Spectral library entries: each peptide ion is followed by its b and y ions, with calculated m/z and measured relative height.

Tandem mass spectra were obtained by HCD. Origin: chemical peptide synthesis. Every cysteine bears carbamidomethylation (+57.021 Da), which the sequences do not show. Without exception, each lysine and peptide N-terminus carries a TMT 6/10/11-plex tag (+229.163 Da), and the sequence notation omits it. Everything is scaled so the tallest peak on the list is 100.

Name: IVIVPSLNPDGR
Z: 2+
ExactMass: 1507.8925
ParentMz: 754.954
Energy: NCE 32
peakList:
- x: 175.119
  RelativeIntensity: 6
  label: "y1+"
- x: 232.140
  RelativeIntensity: 88
  label: "y2+"
- x: 343.254
  RelativeIntensity: 55
  label: "b1+"
- x: 442.323
  RelativeIntensity: 51
  label: "b2+"
- x: 444.220
  RelativeIntensity: 11
  label: "y4+"
- x: 555.407
  RelativeIntensity: 68
  label: "b3+"
- x: 558.263
  RelativeIntensity: 4
  label: "y5+"
- x: 654.475
  RelativeIntensity: 100
  label: "b4+"
- x: 671.347
  RelativeIntensity: 2
  label: "y6+"
- x: 751.528
  RelativeIntensity: 1
  label: "b5+"
- x: 758.379
  RelativeIntensity: 4
  label: "y7+"
- x: 838.560
  RelativeIntensity: 7
  label: "b6+"
- x: 855.432
  RelativeIntensity: 85
  label: "y8+"
- x: 951.644
  RelativeIntensity: 8
  label: "b7+"
- x: 954.500
  RelativeIntensity: 34
  label: "y9+"
- x: 1065.687
  RelativeIntensity: 17
  label: "b8+"
- x: 1067.584
  RelativeIntensity: 42
  label: "y10+"
- x: 1166.653
  RelativeIntensity: 65
  label: "y11+"
- x: 1277.767
  RelativeIntensity: 29
  label: "b10+"
- x: 1334.788
  RelativeIntensity: 4
  label: "b11+"

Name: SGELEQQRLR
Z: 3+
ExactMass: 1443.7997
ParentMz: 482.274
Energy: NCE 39
peakList:
- x: 175.119
  RelativeIntensity: 44
  label: "y1+"
- x: 222.656
  RelativeIntensity: 1
  label: "y3++"
- x: 286.685
  RelativeIntensity: 2
  label: "y4++"
- x: 288.203
  RelativeIntensity: 14
  label: "y2+"
- x: 317.202
  RelativeIntensity: 6
  label: "b1+"
- x: 350.714
  RelativeIntensity: 10
  label: "y5++"
- x: 374.224
  RelativeIntensity: 25
  label: "b2+"
- x: 415.236
  RelativeIntensity: 2
  label: "y6++"
- x: 444.304
  RelativeIntensity: 2
  label: "y3+"
- x: 471.778
  RelativeIntensity: 10
  label: "y7++"
- x: 503.266
  RelativeIntensity: 100
  label: "b3+"
- x: 536.299
  RelativeIntensity: 1
  label: "y8++"
- x: 564.810
  RelativeIntensity: 5
  label: "y9++"
- x: 572.363
  RelativeIntensity: 3
  label: "y4+"
- x: 579.309
  RelativeIntensity: 5
  label: "b8++"
- x: 616.350
  RelativeIntensity: 28
  label: "b4+"
- x: 700.421
  RelativeIntensity: 2
  label: "y5+"
- x: 745.393
  RelativeIntensity: 13
  label: "b5+"
- x: 829.464
  RelativeIntensity: 2
  label: "y6+"
- x: 873.452
  RelativeIntensity: 3
  label: "b6+"
- x: 942.548
  RelativeIntensity: 1
  label: "y7+"
- x: 1001.510
  RelativeIntensity: 2
  label: "b7+"

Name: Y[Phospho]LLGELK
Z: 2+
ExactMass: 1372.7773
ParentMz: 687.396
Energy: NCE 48
peakList:
- x: 376.276
  RelativeIntensity: 50
  label: "y1+"
- x: 473.200
  RelativeIntensity: 100
  label: "b1+"
- x: 489.360
  RelativeIntensity: 26
  label: "y2+"
- x: 586.284
  RelativeIntensity: 34
  label: "b2+"
- x: 618.402
  RelativeIntensity: 6
  label: "y3+"
- x: 675.424
  RelativeIntensity: 18
  label: "y4+"
- x: 699.368
  RelativeIntensity: 15
  label: "b3+"
- x: 756.389
  RelativeIntensity: 12
  label: "b4+"
- x: 788.508
  RelativeIntensity: 7
  label: "y5+"
- x: 885.432
  RelativeIntensity: 12
  label: "b5+"
- x: 901.592
  RelativeIntensity: 4
  label: "y6+"
- x: 998.516
  RelativeIntensity: 2
  label: "b6+"

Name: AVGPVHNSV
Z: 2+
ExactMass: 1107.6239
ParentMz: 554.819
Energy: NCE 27
peakList:
- x: 205.118
  RelativeIntensity: 3
  label: "y2+"
- x: 301.207
  RelativeIntensity: 4
  label: "b1+"
- x: 319.161
  RelativeIntensity: 9
  label: "y3+"
- x: 395.742
  RelativeIntensity: 68
  label: "b6++"
- x: 400.276
  RelativeIntensity: 7
  label: "b2+"
- x: 452.764
  RelativeIntensity: 100
  label: "b7++"
- x: 456.220
  RelativeIntensity: 24
  label: "y4+"
- x: 457.297
  RelativeIntensity: 6
  label: "b3+"
- x: 496.280
  RelativeIntensity: 75
  label: "b8++"
- x: 653.418
  RelativeIntensity: 57
  label: "b5+"
- x: 709.363
  RelativeIntensity: 2
  label: "y7+"
- x: 790.477
  RelativeIntensity: 15
  label: "b6+"

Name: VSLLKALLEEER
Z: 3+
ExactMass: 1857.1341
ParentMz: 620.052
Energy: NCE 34
peakList:
- x: 175.119
  RelativeIntensity: 49
  label: "y1+"
- x: 304.162
  RelativeIntensity: 100
  label: "y2+"
- x: 329.239
  RelativeIntensity: 16
  label: "b1+"
- x: 416.271
  RelativeIntensity: 5
  label: "b2+"
- x: 433.204
  RelativeIntensity: 15
  label: "y3+"
- x: 500.352
  RelativeIntensity: 17
  label: "b5++"
- x: 529.355
  RelativeIntensity: 5
  label: "b3+"
- x: 535.871
  RelativeIntensity: 23
  label: "b6++"
- x: 562.247
  RelativeIntensity: 2
  label: "y4+"
- x: 592.413
  RelativeIntensity: 40
  label: "b7++"
- x: 608.859
  RelativeIntensity: 9
  label: "y8++"
- x: 648.955
  RelativeIntensity: 32
  label: "b8++"
- x: 665.401
  RelativeIntensity: 6
  label: "y9++"
- x: 675.331
  RelativeIntensity: 5
  label: "y5+"
- x: 713.476
  RelativeIntensity: 46
  label: "b9++"
- x: 721.943
  RelativeIntensity: 4
  label: "y10++"
- x: 765.459
  RelativeIntensity: 32
  label: "y11++"
- x: 777.997
  RelativeIntensity: 100
  label: "b10++"
- x: 788.415
  RelativeIntensity: 5
  label: "y6+"
- x: 842.518
  RelativeIntensity: 38
  label: "b11++"
- x: 859.452
  RelativeIntensity: 6
  label: "y7+"

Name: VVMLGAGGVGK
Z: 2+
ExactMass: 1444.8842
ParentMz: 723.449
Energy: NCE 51
peakList:
- x: 329.239
  RelativeIntensity: 100
  label: "b1+"
- x: 376.276
  RelativeIntensity: 7
  label: "y1+"
- x: 428.307
  RelativeIntensity: 58
  label: "b2+"
- x: 433.297
  RelativeIntensity: 14
  label: "y2+"
- x: 532.366
  RelativeIntensity: 3
  label: "y3+"
- x: 559.348
  RelativeIntensity: 19
  label: "b3+"
- x: 589.387
  RelativeIntensity: 2
  label: "y4+"
- x: 646.409
  RelativeIntensity: 4
  label: "y5+"
- x: 672.432
  RelativeIntensity: 4
  label: "b4+"
- x: 717.446
  RelativeIntensity: 2
  label: "y6+"
- x: 729.453
  RelativeIntensity: 5
  label: "b5+"
- x: 774.467
  RelativeIntensity: 2
  label: "y7+"
- x: 800.490
  RelativeIntensity: 1
  label: "b6+"
- x: 857.512
  RelativeIntensity: 2
  label: "b7+"

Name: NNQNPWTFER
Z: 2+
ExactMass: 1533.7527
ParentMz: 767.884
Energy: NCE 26
peakList:
- x: 175.119
  RelativeIntensity: 94
  label: "y1+"
- x: 304.162
  RelativeIntensity: 9
  label: "y2+"
- x: 344.213
  RelativeIntensity: 31
  label: "b1+"
- x: 451.230
  RelativeIntensity: 10
  label: "y3+"
- x: 458.256
  RelativeIntensity: 22
  label: "b2+"
- x: 552.278
  RelativeIntensity: 13
  label: "y4+"
- x: 586.315
  RelativeIntensity: 34
  label: "b3+"
- x: 700.358
  RelativeIntensity: 100
  label: "b4+"
- x: 738.357
  RelativeIntensity: 9
  label: "y5+"
- x: 797.410
  RelativeIntensity: 9
  label: "b5+"
- x: 835.410
  RelativeIntensity: 54
  label: "y6+"
- x: 949.453
  RelativeIntensity: 21
  label: "y7+"
- x: 983.490
  RelativeIntensity: 31
  label: "b6+"
- x: 1077.511
  RelativeIntensity: 13
  label: "y8+"
- x: 1084.537
  RelativeIntensity: 25
  label: "b7+"
- x: 1191.554
  RelativeIntensity: 25
  label: "y9+"
- x: 1231.606
  RelativeIntensity: 11
  label: "b8+"
- x: 1360.648
  RelativeIntensity: 47
  label: "b9+"

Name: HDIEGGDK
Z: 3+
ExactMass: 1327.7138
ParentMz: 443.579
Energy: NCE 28
peakList:
- x: 184.118
  RelativeIntensity: 6
  label: "b1++"
- x: 241.632
  RelativeIntensity: 43
  label: "b2++"
- x: 246.155
  RelativeIntensity: 7
  label: "y2++"
- x: 274.666
  RelativeIntensity: 4
  label: "y3++"
- x: 298.174
  RelativeIntensity: 19
  label: "b3++"
- x: 303.176
  RelativeIntensity: 2
  label: "y4++"
- x: 362.695
  RelativeIntensity: 19
  label: "b4++"
- x: 367.229
  RelativeIntensity: 15
  label: "b1+"
- x: 376.276
  RelativeIntensity: 49
  label: "y1+"
- x: 391.206
  RelativeIntensity: 9
  label: "b5++"
- x: 419.716
  RelativeIntensity: 2
  label: "b6++"
- x: 424.240
  RelativeIntensity: 1
  label: "y6++"
- x: 477.230
  RelativeIntensity: 1
  label: "b7++"
- x: 482.256
  RelativeIntensity: 100
  label: "b2+"
- x: 491.303
  RelativeIntensity: 21
  label: "y2+"
- x: 548.324
  RelativeIntensity: 20
  label: "y3+"
- x: 595.340
  RelativeIntensity: 28
  label: "b3+"
- x: 605.346
  RelativeIntensity: 72
  label: "y4+"
- x: 724.383
  RelativeIntensity: 10
  label: "b4+"
- x: 734.388
  RelativeIntensity: 25
  label: "y5+"
- x: 781.404
  RelativeIntensity: 2
  label: "b5+"

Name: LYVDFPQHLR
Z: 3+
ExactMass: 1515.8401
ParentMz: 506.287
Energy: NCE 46
peakList:
- x: 175.119
  RelativeIntensity: 47
  label: "y1+"
- x: 213.135
  RelativeIntensity: 4
  label: "y3++"
- x: 288.203
  RelativeIntensity: 21
  label: "y2+"
- x: 325.690
  RelativeIntensity: 6
  label: "y5++"
- x: 343.254
  RelativeIntensity: 100
  label: "b1+"
- x: 425.262
  RelativeIntensity: 33
  label: "y3+"
- x: 506.318
  RelativeIntensity: 99
  label: "b2+"
- x: 553.320
  RelativeIntensity: 30
  label: "y4+"
- x: 605.386
  RelativeIntensity: 23
  label: "b3+"
- x: 615.329
  RelativeIntensity: 3
  label: "b8++"
- x: 650.373
  RelativeIntensity: 42
  label: "y5+"
- x: 720.413
  RelativeIntensity: 81
  label: "b4+"
- x: 797.442
  RelativeIntensity: 5
  label: "y6+"
- x: 867.481
  RelativeIntensity: 2
  label: "b5+"
- x: 912.469
  RelativeIntensity: 2
  label: "y7+"

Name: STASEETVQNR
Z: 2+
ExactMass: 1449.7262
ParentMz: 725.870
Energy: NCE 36
peakList:
- x: 175.119
  RelativeIntensity: 41
  label: "y1+"
- x: 289.162
  RelativeIntensity: 13
  label: "y2+"
- x: 317.202
  RelativeIntensity: 35
  label: "b1+"
- x: 417.220
  RelativeIntensity: 11
  label: "y3+"
- x: 418.250
  RelativeIntensity: 23
  label: "b2+"
- x: 489.287
  RelativeIntensity: 28
  label: "b3+"
- x: 516.289
  RelativeIntensity: 9
  label: "y4+"
- x: 576.319
  RelativeIntensity: 28
  label: "b4+"
- x: 617.337
  RelativeIntensity: 48
  label: "y5+"
- x: 705.362
  RelativeIntensity: 62
  label: "b5+"
- x: 746.379
  RelativeIntensity: 39
  label: "y6+"
- x: 834.404
  RelativeIntensity: 84
  label: "b6+"
- x: 875.422
  RelativeIntensity: 15
  label: "y7+"
- x: 935.452
  RelativeIntensity: 100
  label: "b7+"
- x: 962.454
  RelativeIntensity: 47
  label: "y8+"
- x: 1033.491
  RelativeIntensity: 54
  label: "y9+"
- x: 1034.520
  RelativeIntensity: 61
  label: "b8+"
- x: 1134.539
  RelativeIntensity: 65
  label: "y10+"
- x: 1162.579
  RelativeIntensity: 32
  label: "b9+"
- x: 1276.622
  RelativeIntensity: 41
  label: "b10+"

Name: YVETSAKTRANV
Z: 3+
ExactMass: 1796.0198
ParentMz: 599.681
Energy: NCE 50
peakList:
- x: 118.086
  RelativeIntensity: 3
  label: "y1+"
- x: 393.234
  RelativeIntensity: 100
  label: "b1+"
- x: 459.267
  RelativeIntensity: 10
  label: "y4+"
- x: 492.302
  RelativeIntensity: 67
  label: "b2+"
- x: 494.809
  RelativeIntensity: 3
  label: "y7++"
- x: 560.315
  RelativeIntensity: 10
  label: "y5+"
- x: 588.849
  RelativeIntensity: 4
  label: "y9++"
- x: 619.363
  RelativeIntensity: 8
  label: "b7++"
- x: 621.345
  RelativeIntensity: 49
  label: "b3+"
- x: 653.370
  RelativeIntensity: 7
  label: "y10++"
- x: 669.887
  RelativeIntensity: 3
  label: "b8++"
- x: 722.392
  RelativeIntensity: 14
  label: "b4+"
- x: 809.424
  RelativeIntensity: 13
  label: "b5+"
- x: 880.461
  RelativeIntensity: 10
  label: "b6+"
- x: 1305.732
  RelativeIntensity: 7
  label: "y10+"

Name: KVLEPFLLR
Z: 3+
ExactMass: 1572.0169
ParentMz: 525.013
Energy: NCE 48
peakList:
- x: 175.119
  RelativeIntensity: 100
  label: "y1+"
- x: 288.203
  RelativeIntensity: 9
  label: "y2+"
- x: 294.218
  RelativeIntensity: 21
  label: "b1++"
- x: 343.752
  RelativeIntensity: 40
  label: "b2++"
- x: 400.294
  RelativeIntensity: 36
  label: "b3++"
- x: 401.287
  RelativeIntensity: 15
  label: "y3+"
- x: 464.815
  RelativeIntensity: 93
  label: "b4++"
- x: 513.342
  RelativeIntensity: 61
  label: "b5++"
- x: 548.355
  RelativeIntensity: 17
  label: "y4+"
- x: 586.876
  RelativeIntensity: 20
  label: "b6++"
- x: 645.408
  RelativeIntensity: 80
  label: "y5+"
- x: 887.535
  RelativeIntensity: 13
  label: "y7+"
- x: 928.623
  RelativeIntensity: 16
  label: "b4+"
- x: 986.603
  RelativeIntensity: 14
  label: "y8+"

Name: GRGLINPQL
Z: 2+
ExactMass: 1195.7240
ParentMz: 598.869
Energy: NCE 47
peakList:
- x: 132.102
  RelativeIntensity: 9
  label: "y1+"
- x: 260.160
  RelativeIntensity: 17
  label: "y2+"
- x: 287.192
  RelativeIntensity: 11
  label: "b1+"
- x: 307.203
  RelativeIntensity: 42
  label: "b4++"
- x: 357.213
  RelativeIntensity: 29
  label: "y3+"
- x: 363.745
  RelativeIntensity: 29
  label: "b5++"
- x: 420.766
  RelativeIntensity: 100
  label: "b6++"
- x: 443.293
  RelativeIntensity: 25
  label: "b2+"
- x: 469.293
  RelativeIntensity: 38
  label: "b7++"
- x: 471.256
  RelativeIntensity: 3
  label: "y4+"
- x: 500.314
  RelativeIntensity: 22
  label: "b3+"
- x: 533.322
  RelativeIntensity: 6
  label: "b8++"
- x: 613.398
  RelativeIntensity: 40
  label: "b4+"
- x: 726.482
  RelativeIntensity: 28
  label: "b5+"
- x: 840.525
  RelativeIntensity: 58
  label: "b6+"
- x: 937.578
  RelativeIntensity: 2
  label: "b7+"

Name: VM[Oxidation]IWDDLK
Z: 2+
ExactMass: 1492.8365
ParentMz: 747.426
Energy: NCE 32
peakList:
- x: 329.239
  RelativeIntensity: 54
  label: "b1+"
- x: 376.276
  RelativeIntensity: 42
  label: "y1+"
- x: 476.274
  RelativeIntensity: 18
  label: "b2+"
- x: 489.360
  RelativeIntensity: 100
  label: "y2+"
- x: 589.358
  RelativeIntensity: 12
  label: "b3+"
- x: 604.387
  RelativeIntensity: 49
  label: "y3+"
- x: 719.414
  RelativeIntensity: 23
  label: "y4+"
- x: 775.437
  RelativeIntensity: 6
  label: "b4+"
- x: 890.464
  RelativeIntensity: 16
  label: "b5+"
- x: 905.493
  RelativeIntensity: 39
  label: "y5+"
- x: 1005.491
  RelativeIntensity: 30
  label: "b6+"
- x: 1018.577
  RelativeIntensity: 18
  label: "y6+"
- x: 1118.575
  RelativeIntensity: 8
  label: "b7+"
- x: 1165.612
  RelativeIntensity: 11
  label: "y7+"